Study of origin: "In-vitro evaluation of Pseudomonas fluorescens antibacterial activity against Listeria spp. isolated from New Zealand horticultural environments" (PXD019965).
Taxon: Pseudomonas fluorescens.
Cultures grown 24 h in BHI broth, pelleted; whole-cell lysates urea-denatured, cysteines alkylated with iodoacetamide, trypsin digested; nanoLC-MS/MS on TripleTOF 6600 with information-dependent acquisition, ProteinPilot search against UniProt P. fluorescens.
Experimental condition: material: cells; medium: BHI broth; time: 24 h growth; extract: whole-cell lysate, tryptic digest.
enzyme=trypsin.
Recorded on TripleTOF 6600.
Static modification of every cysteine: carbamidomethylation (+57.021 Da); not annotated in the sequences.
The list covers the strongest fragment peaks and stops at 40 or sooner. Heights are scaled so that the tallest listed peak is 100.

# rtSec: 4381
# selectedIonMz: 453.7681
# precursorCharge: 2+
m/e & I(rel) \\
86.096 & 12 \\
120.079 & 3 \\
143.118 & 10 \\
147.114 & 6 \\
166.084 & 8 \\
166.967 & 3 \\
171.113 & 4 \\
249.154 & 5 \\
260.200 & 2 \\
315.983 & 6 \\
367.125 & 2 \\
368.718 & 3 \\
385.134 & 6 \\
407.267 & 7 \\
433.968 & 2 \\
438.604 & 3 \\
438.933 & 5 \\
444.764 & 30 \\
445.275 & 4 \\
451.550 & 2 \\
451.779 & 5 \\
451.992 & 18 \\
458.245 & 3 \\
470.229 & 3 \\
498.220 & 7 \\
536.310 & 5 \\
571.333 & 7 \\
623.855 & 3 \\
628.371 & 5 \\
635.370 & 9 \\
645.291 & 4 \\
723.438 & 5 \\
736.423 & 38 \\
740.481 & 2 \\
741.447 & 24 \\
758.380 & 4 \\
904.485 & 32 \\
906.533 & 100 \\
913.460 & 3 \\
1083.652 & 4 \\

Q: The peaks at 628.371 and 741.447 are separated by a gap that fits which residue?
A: Delta = 113.076; match: leucine or isoleucine (L/I) (residue mass 113.084).

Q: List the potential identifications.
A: GLTVKEIF - almost certain, 99%

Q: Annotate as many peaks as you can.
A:
166.084 y(1)
536.310 y(4)
635.370 y(5)
736.423 y(6)
368.718 y(6)(2+)
171.113 b(2)
628.371 b(6)
741.447 b(7)
723.438 b(7)-H2O
143.118 a(2)
444.764 p-H2O(2+)
906.533 p
86.096 L/I immonium
120.079 F immonium

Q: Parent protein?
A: Small ribosomal subunit protein uS5 (rpsE, C3K2V9), residues 159 to 166.

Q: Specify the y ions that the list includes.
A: y1, y4, y5 and y6.

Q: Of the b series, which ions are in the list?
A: b2, b6 and b7.

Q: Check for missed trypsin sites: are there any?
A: Number missed: 1, directly after K5.